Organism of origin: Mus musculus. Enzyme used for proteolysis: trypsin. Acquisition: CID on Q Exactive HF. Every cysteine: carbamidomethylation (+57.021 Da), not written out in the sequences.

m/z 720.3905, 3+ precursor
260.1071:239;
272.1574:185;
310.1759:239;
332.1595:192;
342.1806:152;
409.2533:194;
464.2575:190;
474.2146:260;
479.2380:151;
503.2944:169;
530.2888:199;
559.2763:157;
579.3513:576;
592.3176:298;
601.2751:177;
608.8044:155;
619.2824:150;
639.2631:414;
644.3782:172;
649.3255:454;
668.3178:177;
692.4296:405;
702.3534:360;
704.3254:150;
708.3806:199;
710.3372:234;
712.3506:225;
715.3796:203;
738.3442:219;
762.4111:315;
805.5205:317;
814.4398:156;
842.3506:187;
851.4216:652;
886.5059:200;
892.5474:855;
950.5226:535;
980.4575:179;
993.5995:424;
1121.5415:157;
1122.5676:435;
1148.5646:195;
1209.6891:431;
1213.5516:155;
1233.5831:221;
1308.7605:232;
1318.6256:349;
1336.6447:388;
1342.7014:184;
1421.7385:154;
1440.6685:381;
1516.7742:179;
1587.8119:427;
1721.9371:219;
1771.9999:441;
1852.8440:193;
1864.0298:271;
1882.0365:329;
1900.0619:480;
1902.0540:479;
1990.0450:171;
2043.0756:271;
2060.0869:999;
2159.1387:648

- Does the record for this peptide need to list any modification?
  No, nothing to report.

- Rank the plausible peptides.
  VCQNVHLVESTSLLGLVYK
Est. probability: 99%

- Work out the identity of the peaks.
  260.11 [b2] | 310.18 [y2] | 342.18 [int. QNV] | 479.24 [int. QNVH] | 579.35 [y5] | 601.28 [b5] | 692.43 [y6] | 710.34 [a6] | 738.34 [b6] | 805.52 [y7] | 851.42 [b7] | 886.51 [y16 2+] | 892.55 [y8] | 950.52 [y17 2+] | 993.60 [y9] | 1148.56 [b10-H2O] | 1209.69 [y11] | 1308.76 [y12] | 1336.64 [b12-H2O] | 1772.00 [y16] | 1882.04 [y17-H2O] | 1900.06 [y17] | 2043.08 [y18-NH3] | 2060.09 [y18]

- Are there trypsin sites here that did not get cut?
  No site was missed.

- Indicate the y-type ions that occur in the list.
  y2, y5, y6, y7, y8, y9, y11, y12, y16, y17 and y18.

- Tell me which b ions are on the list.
  b2, b5, b6 and b7.